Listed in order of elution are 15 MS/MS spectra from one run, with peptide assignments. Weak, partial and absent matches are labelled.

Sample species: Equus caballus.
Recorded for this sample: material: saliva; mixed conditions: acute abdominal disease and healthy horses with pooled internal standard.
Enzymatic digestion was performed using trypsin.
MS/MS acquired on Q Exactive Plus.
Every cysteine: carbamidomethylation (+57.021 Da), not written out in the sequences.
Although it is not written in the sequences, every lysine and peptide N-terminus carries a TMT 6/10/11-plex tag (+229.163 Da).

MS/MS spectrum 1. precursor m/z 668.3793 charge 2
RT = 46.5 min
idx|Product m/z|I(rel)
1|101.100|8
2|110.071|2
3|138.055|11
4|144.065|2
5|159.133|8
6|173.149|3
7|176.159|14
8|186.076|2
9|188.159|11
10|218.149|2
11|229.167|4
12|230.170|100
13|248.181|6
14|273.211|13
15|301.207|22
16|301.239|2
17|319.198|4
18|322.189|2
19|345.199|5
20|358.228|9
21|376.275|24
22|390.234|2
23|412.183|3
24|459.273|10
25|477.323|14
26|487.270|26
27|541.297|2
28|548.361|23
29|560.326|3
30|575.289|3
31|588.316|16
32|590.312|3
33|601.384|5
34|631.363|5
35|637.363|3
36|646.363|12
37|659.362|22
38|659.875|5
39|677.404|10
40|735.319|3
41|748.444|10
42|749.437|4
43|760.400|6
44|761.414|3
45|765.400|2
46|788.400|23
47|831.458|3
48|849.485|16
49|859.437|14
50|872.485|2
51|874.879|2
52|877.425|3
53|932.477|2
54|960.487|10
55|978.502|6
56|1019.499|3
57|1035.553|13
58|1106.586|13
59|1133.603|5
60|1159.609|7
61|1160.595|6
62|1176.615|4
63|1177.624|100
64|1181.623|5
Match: AESAEAATK (0.75); or AESAAEATK (0.20)
Two adjacent residues could be the other way round.
Labelled peaks (best match): 230.170 [tag ion]; 376.275 [y1]; 548.361 [y3]; 788.400 [b6]; 301.207 [b1]; 588.316 [b4]; 477.323 [y2]; 859.437 [b7]; 273.211 [a1]; 1035.553 [y8]; 960.487 [b8]; 748.444 [y5]; 760.400 [a6]; 659.875 [parent-NH3++]; 601.384 [y4-H2O]; 560.326 [a4]

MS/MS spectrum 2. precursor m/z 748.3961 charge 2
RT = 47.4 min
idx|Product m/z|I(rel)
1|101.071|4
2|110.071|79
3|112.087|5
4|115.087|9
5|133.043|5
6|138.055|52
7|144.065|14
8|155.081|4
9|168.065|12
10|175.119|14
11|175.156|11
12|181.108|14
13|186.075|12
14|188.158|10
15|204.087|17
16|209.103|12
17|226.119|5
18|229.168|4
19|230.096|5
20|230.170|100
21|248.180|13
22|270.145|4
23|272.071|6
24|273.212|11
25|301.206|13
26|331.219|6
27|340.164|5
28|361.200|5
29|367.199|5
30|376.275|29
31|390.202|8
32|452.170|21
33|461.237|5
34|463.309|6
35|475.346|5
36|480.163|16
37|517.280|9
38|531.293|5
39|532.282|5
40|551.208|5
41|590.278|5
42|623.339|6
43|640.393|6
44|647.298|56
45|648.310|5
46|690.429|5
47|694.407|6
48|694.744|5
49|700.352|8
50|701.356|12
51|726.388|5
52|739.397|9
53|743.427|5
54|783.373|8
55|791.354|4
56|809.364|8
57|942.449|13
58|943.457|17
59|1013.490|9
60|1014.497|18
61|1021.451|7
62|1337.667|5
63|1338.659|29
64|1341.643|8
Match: TGECENTVK (0.70); or other (0.30)
Labelled peaks: 230.170 [tag ion]; 376.275 [y1]; 739.397 [parent-H2O++]; 517.280 [b3]; 1021.451 [b7]; 331.219 [b1]; 690.429 [y4]; 475.346 [y2]; 133.043 [immonium C(cam)]

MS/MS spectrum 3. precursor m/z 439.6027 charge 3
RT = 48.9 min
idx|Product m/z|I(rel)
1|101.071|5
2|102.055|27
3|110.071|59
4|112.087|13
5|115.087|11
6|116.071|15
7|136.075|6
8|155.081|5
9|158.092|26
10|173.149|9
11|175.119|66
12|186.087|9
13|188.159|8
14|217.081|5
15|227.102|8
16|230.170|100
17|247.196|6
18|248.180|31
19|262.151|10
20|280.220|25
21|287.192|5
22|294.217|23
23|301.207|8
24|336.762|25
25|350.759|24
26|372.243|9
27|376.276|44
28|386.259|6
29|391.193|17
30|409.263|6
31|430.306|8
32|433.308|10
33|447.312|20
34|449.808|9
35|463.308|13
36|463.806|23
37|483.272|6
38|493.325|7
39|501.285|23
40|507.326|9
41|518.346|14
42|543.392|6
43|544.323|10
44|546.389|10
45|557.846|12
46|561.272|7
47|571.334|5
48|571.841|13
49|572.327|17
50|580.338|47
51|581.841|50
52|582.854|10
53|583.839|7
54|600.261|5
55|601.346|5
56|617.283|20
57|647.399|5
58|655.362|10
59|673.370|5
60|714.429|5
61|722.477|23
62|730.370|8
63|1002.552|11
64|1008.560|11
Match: KLPESER (0.95)
Labelled peaks: 230.170 [tag ion]; 175.119 [y1]; 102.055 [immonium E]; 158.092 [y1-NH3]; 350.759 [b2++]; 463.806 [b4++]; 294.217 [b1++]; 617.283 [y5]; 391.193 [y3]; 571.841 [b6++]; 112.087 [immonium R-NH3]; 507.326 [b5++]; 730.370 [y6]; 600.261 [y5-NH3]

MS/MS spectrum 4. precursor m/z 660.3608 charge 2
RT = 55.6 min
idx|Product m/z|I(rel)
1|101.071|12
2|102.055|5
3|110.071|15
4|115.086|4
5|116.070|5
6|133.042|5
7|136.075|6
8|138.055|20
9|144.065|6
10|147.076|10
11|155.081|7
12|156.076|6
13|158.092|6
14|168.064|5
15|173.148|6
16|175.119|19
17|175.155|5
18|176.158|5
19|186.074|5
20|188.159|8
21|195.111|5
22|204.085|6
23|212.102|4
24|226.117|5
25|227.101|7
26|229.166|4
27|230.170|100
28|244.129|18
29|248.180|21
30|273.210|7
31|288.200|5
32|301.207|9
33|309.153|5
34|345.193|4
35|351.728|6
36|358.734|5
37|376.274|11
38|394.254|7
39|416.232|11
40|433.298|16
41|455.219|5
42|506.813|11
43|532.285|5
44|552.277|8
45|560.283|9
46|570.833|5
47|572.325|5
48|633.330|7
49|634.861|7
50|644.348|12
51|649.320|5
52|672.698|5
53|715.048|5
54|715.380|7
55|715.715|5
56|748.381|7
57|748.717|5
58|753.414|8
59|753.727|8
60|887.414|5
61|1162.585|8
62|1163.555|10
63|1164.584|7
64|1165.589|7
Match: ADLDQDGK (0.55); or other (0.45)
Labelled peaks: 230.170 [tag ion]; 433.298 [y2]; 101.071 [immonium Q]; 644.348 [b4]; 376.274 [y1]; 416.232 [b2]; 301.207 [b1]; 273.210 [a1]; 887.414 [b6]

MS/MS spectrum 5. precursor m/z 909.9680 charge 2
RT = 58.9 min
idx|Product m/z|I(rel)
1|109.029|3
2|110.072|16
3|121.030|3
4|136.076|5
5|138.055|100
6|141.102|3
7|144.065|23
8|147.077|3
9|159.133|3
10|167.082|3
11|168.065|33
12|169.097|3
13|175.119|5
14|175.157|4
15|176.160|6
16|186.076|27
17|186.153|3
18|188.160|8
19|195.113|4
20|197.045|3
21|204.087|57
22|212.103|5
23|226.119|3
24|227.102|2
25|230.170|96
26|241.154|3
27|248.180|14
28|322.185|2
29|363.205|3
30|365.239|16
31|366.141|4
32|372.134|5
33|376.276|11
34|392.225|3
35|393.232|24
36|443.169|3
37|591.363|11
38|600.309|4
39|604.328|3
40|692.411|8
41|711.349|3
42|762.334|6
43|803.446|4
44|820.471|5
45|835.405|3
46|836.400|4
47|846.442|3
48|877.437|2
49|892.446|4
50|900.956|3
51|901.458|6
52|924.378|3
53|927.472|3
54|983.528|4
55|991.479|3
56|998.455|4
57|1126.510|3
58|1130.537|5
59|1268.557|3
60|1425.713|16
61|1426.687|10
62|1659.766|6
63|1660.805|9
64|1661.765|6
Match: YPNCAYQTSQK as its M+1 isotope (0.99)
Labelled peaks: 230.170 [tag ion]; 393.232 [b1]; 1425.713 [y10]; 365.239 [a1]; 376.276 [y1]; 591.363 [y3]; 692.411 [y4]; 901.458 [parent-NH3++ 13C]; 820.471 [y5]; 136.076 [immonium Y]; 836.400 [b5 13C]; 983.528 [y6]; 803.446 [y5-NH3]; 998.455 [b6]; 604.328 [b3]; 1126.510 [b7]; 835.405 [b5]; 900.956 [parent-NH3++]

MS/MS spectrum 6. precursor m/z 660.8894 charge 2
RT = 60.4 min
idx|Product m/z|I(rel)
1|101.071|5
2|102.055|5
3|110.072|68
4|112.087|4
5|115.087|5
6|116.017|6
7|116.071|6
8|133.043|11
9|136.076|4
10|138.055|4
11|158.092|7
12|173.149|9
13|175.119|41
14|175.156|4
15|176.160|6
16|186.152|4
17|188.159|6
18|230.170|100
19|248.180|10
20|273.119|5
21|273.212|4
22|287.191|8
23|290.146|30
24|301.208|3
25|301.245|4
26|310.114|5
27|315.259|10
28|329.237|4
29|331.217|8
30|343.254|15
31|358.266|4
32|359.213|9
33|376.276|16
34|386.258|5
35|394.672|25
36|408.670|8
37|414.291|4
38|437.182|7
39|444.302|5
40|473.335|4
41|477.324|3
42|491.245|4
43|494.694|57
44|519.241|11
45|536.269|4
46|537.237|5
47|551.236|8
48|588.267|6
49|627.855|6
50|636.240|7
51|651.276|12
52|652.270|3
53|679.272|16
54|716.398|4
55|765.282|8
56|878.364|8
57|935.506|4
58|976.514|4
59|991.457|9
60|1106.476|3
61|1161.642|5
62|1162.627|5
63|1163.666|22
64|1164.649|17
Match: GVCGLQTK (0.65); or other (0.35)
Labelled peaks: 230.170 [tag ion]; 376.276 [y1]; 133.043 [immonium C(cam)]; 287.191 [b1]; 386.258 [b2]; 101.071 [immonium Q]; 716.398 [b5]; 358.266 [a2]; 477.324 [y2]

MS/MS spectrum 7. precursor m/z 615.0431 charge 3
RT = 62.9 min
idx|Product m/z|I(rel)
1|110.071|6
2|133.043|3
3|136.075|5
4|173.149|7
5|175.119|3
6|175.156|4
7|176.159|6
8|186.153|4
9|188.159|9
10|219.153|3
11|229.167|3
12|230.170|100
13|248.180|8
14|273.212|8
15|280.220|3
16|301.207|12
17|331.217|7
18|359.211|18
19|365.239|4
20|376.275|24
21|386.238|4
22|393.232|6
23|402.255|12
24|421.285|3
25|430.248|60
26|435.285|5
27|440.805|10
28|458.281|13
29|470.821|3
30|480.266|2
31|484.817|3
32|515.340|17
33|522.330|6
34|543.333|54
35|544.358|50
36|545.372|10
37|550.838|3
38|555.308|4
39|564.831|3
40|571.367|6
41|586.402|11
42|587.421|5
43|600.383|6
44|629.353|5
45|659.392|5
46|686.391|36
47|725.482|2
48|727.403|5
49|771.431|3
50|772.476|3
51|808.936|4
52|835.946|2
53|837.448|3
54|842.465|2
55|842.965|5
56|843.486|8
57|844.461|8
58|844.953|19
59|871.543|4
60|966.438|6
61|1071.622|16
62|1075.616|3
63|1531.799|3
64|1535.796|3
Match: KPGQVCEPLK (0.50); or other (0.50)
Labelled peaks: 230.170 [tag ion]; 376.275 [y1]; 586.402 [y3]; 435.285 [b4++]; 629.353 [b7++]; 587.421 [b1]; 564.831 [b6++]; 133.043 [immonium C(cam)]; 484.817 [b5++]

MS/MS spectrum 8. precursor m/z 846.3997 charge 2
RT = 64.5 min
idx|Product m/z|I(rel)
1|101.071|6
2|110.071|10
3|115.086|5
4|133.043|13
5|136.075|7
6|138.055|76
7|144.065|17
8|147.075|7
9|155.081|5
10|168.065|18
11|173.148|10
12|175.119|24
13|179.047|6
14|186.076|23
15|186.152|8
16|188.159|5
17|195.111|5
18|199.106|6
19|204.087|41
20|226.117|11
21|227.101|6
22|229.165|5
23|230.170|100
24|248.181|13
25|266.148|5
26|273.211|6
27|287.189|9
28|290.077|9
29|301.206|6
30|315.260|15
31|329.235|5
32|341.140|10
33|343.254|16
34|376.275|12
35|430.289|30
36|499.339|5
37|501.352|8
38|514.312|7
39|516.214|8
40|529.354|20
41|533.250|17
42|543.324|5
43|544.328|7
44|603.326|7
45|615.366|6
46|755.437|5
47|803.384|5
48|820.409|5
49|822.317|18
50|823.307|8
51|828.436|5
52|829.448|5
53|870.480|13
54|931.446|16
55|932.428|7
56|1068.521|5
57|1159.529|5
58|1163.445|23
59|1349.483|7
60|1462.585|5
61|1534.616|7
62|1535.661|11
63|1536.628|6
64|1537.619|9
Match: LSVPEDCEPTCR (0.99)
Labelled peaks: 230.170 [tag ion]; 430.289 [b2]; 175.119 [y1]; 1163.445 [y9]; 529.354 [b3]; 822.317 [y6]; 533.250 [y4]; 343.254 [b1]; 315.260 [a1]; 133.043 [immonium C(cam)]; 870.480 [b6]; 501.352 [a3]

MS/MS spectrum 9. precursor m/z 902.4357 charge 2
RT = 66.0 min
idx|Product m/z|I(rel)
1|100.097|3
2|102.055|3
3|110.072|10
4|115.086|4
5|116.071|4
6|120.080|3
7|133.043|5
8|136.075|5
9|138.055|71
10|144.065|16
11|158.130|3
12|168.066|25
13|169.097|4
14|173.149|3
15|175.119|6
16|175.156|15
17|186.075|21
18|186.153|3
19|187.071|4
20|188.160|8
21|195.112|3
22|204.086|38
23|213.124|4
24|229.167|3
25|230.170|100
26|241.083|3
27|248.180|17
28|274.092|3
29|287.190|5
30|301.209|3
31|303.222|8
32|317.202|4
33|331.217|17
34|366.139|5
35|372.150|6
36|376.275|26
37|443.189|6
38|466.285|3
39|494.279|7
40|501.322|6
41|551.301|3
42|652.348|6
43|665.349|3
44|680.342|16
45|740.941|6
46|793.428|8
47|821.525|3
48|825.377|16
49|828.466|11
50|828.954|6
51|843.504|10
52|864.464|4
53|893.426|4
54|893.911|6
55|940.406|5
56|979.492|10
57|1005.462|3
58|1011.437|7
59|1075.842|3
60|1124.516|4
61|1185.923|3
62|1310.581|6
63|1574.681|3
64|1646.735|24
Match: TYGELADCCEK (0.99)
Labelled peaks: 230.170 [tag ion]; 376.275 [y1]; 331.217 [b1]; 680.342 [b4]; 825.377 [y4]; 979.492 [b7]; 303.222 [a1]; 793.428 [b5]; 1011.437 [y6]; 494.279 [b2]; 652.348 [a4]; 1310.581 [y9]; 940.406 [y5]; 136.075 [immonium Y]; 133.043 [immonium C(cam)]; 864.464 [b6]; 893.426 [parent-H2O++]; 1124.516 [y7]; 102.055 [immonium E]; 466.285 [a2]; 551.301 [b3]; 665.349 [y3]

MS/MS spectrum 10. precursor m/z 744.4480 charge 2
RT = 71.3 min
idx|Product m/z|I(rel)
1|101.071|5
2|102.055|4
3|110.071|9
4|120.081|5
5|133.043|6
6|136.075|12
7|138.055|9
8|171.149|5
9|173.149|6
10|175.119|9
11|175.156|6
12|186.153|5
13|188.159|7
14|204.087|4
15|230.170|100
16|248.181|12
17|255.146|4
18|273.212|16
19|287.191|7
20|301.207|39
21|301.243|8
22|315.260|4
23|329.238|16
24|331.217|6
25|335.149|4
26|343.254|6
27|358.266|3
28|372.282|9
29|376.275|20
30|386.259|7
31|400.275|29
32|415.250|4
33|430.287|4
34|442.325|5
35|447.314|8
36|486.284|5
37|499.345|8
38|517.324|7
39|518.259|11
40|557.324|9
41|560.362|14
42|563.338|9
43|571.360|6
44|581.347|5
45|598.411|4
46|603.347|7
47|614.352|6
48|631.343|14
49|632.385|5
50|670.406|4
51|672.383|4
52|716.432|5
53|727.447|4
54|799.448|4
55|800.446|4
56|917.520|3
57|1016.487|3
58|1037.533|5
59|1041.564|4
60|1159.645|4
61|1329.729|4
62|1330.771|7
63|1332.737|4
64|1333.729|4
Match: VLEGGNLEAK (0.70); or other (0.30)
Labelled peaks: 230.170 [tag ion]; 376.275 [y1]; 329.238 [b1]; 301.243 [a1]; 447.314 [y2]; 571.360 [b3]; 442.325 [b2]; 430.287 [y2-NH3]; 1159.645 [y9]; 1041.564 [b8]; 102.055 [immonium E]; 799.448 [b6]; 358.266 [y1-H2O]; 917.520 [y7]

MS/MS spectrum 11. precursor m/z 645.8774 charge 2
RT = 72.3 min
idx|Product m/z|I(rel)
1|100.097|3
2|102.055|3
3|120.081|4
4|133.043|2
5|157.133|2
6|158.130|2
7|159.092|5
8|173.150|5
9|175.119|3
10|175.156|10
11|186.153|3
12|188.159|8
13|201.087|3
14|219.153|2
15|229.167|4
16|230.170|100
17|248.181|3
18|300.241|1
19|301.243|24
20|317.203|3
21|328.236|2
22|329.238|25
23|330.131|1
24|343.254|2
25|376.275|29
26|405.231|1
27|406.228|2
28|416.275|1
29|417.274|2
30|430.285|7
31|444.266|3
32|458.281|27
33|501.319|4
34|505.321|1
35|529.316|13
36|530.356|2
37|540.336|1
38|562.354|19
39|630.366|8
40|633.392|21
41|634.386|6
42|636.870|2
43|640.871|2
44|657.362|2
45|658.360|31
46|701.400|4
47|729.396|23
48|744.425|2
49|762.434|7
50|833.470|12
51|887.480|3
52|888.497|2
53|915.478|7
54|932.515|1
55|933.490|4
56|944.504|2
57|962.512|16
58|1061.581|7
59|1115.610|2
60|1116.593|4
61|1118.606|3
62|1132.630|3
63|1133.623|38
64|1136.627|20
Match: VEAEAWK (0.99)
Labelled peaks: 230.170 [tag ion]; 658.360 [b4]; 376.275 [y1]; 458.281 [b2]; 329.238 [b1]; 301.243 [a1]; 729.396 [b5]; 633.392 [y3]; 562.354 [y2]; 962.512 [y6]; 529.316 [b3]; 833.470 [y5]; 630.366 [a4]; 762.434 [y4]; 915.478 [b6]; 430.285 [a2]; 159.092 [immonium W]; 501.319 [a3]; 701.400 [a5]; 102.055 [immonium E]; 887.480 [a6]; 201.087 [int EA]; 944.504 [y6-H2O]; 636.870 [parent-H2O++]; 744.425 [y4-H2O]; 330.131 [int EAE]

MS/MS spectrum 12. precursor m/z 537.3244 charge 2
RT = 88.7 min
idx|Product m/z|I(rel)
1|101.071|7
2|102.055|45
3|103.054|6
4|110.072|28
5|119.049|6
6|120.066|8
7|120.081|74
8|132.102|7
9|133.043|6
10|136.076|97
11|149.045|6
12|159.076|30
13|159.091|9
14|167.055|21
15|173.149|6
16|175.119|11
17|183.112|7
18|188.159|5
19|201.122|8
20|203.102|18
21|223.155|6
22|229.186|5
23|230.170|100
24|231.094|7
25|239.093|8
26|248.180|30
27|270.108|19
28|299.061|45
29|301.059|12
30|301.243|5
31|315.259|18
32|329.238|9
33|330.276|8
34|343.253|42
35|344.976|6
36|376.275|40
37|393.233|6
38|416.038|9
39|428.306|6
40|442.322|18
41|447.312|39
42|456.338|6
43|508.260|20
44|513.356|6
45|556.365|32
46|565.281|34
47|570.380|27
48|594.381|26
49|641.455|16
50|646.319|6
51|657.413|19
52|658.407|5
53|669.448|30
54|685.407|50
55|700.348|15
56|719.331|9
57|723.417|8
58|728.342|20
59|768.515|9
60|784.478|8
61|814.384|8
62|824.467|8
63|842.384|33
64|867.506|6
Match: ILGGVVEGT (0.99)
Labelled peaks: 230.170 [tag ion]; 102.055 [y1-H2O]; 343.253 [b1]; 669.448 [b5]; 159.076 [y2-H2O]; 570.380 [b4]; 315.259 [a1]; 641.455 [a5]; 768.515 [b6]; 120.066 [y1]; 456.338 [b2]; 513.356 [b3]

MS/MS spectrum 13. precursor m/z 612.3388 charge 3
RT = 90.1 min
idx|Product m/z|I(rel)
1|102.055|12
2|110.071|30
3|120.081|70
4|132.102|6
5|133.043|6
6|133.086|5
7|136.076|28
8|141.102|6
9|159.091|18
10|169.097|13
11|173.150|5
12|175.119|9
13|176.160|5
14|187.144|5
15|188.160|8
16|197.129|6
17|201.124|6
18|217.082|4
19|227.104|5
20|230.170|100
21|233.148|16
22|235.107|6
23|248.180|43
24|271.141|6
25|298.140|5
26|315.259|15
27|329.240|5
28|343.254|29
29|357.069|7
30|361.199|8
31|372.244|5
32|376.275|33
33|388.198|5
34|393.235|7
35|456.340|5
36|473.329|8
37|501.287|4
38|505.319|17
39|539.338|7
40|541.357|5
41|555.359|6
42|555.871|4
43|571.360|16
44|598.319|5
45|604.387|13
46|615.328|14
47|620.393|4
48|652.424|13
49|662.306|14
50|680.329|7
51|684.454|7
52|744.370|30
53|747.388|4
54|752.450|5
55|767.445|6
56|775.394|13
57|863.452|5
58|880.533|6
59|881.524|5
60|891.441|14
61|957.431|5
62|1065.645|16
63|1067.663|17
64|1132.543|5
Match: SGCQLLEDVVEK (0.90)
Labelled peaks: 230.170 [tag ion]; 376.275 [y1]; 505.319 [y2]; 662.306 [b4]; 775.394 [b5]; 604.387 [y3]; 102.055 [immonium E]; 133.043 [immonium C(cam)]; 1132.543 [b8]

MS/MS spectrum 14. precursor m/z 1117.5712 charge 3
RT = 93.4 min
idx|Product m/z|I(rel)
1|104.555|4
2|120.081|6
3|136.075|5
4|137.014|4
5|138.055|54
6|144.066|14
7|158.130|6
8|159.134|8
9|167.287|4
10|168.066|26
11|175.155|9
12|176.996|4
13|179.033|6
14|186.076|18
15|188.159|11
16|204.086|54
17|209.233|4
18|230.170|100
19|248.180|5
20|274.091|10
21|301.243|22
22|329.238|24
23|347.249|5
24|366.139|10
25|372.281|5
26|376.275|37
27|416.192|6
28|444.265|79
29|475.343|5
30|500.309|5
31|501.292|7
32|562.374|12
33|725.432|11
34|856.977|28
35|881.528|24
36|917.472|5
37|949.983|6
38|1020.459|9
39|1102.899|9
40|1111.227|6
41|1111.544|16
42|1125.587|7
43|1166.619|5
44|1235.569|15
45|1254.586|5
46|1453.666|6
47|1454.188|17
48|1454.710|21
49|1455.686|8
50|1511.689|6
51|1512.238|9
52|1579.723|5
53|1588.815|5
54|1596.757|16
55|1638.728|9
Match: VN[+0.9840]GECTEFSVVADKTEEDGVYSVK (0.90)
Labelled peaks: 230.170 [tag ion]; 444.265 [b2]; 376.275 [y1]; 856.977 [y11++]; 881.528 [y6]; 329.238 [b1]; 301.243 [a1]; 1111.544 [parent-H2O+++]; 1235.569 [b18++]; 562.374 [y3]; 725.432 [y4]; 1638.728 [b13]; 1020.459 [b7]; 1125.587 [y8]; 501.292 [b3]; 120.081 [immonium F]; 136.075 [immonium Y]; 475.343 [y2]

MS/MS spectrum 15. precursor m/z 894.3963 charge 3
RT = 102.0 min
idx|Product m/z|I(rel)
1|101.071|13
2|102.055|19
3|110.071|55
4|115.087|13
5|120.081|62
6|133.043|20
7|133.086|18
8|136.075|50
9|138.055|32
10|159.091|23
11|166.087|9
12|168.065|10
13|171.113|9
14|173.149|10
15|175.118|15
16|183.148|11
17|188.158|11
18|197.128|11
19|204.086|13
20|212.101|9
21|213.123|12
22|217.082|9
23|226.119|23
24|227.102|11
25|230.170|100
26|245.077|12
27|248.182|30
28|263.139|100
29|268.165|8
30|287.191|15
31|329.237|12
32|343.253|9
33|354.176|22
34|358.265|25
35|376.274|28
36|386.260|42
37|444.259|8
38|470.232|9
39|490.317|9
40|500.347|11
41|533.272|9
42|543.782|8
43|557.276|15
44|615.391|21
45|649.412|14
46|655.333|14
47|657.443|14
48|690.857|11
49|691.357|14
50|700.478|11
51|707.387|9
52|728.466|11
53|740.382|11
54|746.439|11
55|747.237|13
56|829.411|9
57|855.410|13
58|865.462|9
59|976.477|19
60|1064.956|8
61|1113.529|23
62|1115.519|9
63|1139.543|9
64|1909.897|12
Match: GVPWCFHPVAVDDSSEDECPF as its M+2 isotope (0.99)
Labelled peaks: 230.170 [tag ion]; 263.139 [y2]; 120.081 [immonium F]; 110.071 [immonium H]; 386.260 [b2]; 358.265 [a2]; 1113.529 [b7]; 159.091 [immonium W]; 133.043 [immonium C(cam)]; 102.055 [immonium E]; 976.477 [b6]; 557.276 [b7++]; 287.191 [b1]; 655.333 [b9++]; 691.357 [b10++ 13C]; 855.410 [b13++]; 740.382 [b11++]; 690.857 [b10++]; 829.411 [b5]; 166.087 [y1]; 268.165 [int PVA]